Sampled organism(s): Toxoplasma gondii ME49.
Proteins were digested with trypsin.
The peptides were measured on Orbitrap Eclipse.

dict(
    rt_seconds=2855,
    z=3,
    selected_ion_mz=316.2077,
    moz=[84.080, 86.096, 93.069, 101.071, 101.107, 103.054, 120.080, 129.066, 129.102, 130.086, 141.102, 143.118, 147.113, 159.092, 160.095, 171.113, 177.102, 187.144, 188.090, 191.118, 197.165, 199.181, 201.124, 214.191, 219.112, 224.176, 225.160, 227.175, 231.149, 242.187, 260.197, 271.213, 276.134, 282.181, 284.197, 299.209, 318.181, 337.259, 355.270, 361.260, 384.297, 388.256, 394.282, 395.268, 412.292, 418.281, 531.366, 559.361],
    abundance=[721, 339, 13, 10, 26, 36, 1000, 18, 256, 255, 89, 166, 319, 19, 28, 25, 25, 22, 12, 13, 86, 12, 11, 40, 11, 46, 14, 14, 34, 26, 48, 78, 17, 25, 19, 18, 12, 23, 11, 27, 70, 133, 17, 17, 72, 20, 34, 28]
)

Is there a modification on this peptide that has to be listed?
No modification to report.

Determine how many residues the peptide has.
A total of 9 residues.

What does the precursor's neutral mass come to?
The value is 945.601 Da, the product of (m/z − 1.00728) and 3.

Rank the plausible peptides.
KILGFAGIK (99%)

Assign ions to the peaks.
84.080 [imm(K-NH3)]; 86.096 [imm(L/I)]; 101.071 [AG-CO internal]; 101.107 [a1]; 120.080 [imm(F)]; 129.066 [AG internal]; 129.102 [y1-H2O]; 130.086 [y1-NH3]; 143.118 [LG-CO internal]; 147.113 [y1]; 171.113 [LG internal]; 191.118 [FA-CO internal]; 199.181 [IL-CO internal]; 214.191 [a2]; 219.112 [FA internal]; 224.176 [b2-H2O]; 225.160 [b2-NH3]; 227.175 [IL internal]; 242.187 [b2]; 260.197 [y2]; 276.134 [GFA internal]; 284.197 [ILG internal]; 299.209 [y3-H2O]; 318.181 [LGF internal]; 337.259 [b3-H2O]; 355.270 [b3]; 384.297 [a4]; 388.256 [y4]; 394.282 [b4-H2O]; 395.268 [b4-NH3]; 412.292 [b4]; 531.366 [a5]; 559.361 [b5]

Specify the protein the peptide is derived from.
Small ribosomal subunit protein uS5 (RPS2, A0A125YUG3), residues 194 to 202.

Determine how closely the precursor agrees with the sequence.
Since the calculated m/z is 316.2077, the error works out to +0.1 ppm.